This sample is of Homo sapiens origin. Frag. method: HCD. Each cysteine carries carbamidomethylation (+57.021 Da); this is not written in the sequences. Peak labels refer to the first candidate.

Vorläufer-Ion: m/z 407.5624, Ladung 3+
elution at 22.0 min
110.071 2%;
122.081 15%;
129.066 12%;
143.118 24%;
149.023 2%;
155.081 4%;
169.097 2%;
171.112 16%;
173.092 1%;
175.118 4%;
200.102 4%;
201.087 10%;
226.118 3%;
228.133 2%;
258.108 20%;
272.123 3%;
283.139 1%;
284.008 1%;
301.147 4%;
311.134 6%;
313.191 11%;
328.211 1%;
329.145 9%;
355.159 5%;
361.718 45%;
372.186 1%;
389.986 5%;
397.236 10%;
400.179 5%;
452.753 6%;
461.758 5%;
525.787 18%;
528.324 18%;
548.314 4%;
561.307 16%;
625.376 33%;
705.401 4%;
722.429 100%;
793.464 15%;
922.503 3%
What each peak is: 129.066 internal AG; 143.118 a2+; 169.097 internal AP; 171.112 b2+; 173.092 internal AE-CO; 175.118 y1+; 200.102 internal AGA; 201.087 internal AE; 226.118 internal PQ; 228.133 b3+; 258.108 internal GAE; 272.123 internal AEA; 313.191 y5++; 329.145 internal AGAE; 361.718 y6++; 397.236 y7++; 452.753 y8-H2O++; 461.758 y8++; 525.787 y10++; 528.324 y4+; 548.314 internal PPPQK; 561.307 y11++; 625.376 y5+; 705.401 y6-NH3+; 722.429 y6+; 793.464 y7+; 922.503 y8+
Top candidate: VAGAEAPPPQKR (confident)
Mods: none
Calculated monoisotopic mass: 1219.6673 Da
Precursor error: -1.6 ppm
Share of listed intensity explained: 88%
Organism: Homo sapiens
Observed mass: 1219.665 Da